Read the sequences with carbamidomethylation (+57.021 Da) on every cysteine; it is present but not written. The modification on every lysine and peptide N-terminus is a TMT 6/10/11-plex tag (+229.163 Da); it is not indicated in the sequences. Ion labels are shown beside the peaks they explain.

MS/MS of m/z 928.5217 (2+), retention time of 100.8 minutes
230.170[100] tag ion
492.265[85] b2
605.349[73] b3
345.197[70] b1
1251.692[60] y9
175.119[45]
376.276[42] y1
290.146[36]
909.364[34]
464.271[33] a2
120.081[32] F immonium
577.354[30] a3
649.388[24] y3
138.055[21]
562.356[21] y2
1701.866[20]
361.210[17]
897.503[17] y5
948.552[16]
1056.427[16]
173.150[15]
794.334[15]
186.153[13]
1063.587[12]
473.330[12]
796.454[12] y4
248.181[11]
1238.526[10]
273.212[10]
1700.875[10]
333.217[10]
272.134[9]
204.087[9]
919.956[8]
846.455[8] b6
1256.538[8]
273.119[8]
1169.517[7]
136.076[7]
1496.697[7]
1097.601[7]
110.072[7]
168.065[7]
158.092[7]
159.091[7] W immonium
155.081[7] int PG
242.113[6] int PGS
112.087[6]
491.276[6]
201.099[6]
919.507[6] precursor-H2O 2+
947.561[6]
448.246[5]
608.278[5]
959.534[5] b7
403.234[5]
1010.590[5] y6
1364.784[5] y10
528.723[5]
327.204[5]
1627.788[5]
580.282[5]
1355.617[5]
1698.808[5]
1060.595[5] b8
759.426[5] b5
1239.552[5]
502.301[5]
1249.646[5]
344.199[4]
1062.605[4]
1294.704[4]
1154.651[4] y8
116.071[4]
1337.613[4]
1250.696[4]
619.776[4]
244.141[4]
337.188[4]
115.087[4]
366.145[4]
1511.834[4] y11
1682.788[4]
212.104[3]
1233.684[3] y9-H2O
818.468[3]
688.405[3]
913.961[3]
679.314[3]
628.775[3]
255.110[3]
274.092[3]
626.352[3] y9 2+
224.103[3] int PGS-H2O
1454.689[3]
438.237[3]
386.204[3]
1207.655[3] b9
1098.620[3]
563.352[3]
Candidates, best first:
1. DFLPGSITFSWK, probability 99%
Modified residues: only the fixed ones
Precursor error: +0.2 ppm
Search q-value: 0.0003
Residues whose order the peaks leave open: none
Looks chimeric with: MSCADDFLSVVLNR/2 at m/z 928.47, with 175.119 (y1); 608.278 (b3); 679.314 (b4); 794.334 (b5); 909.364 (b6); 947.561 (y8); 1056.427 (b7); 1169.517 (b8); 1355.617 (b10); 1454.689 (b11)

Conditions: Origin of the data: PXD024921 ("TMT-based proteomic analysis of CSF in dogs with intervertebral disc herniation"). Taxon: Canis lupus familiaris. CSF proteins (35 µg) reduced, alkylated, acetone-precipitated, trypsin-digested, TMT 10-plex labelled with pooled internal standard (131); nano-LC on 50 cm PepMap C18, 120 min gradient, Q Exactive Plus positive DDA Top8. The proteins were cleaved with trypsin. The measurements were made on Q Exactive Plus.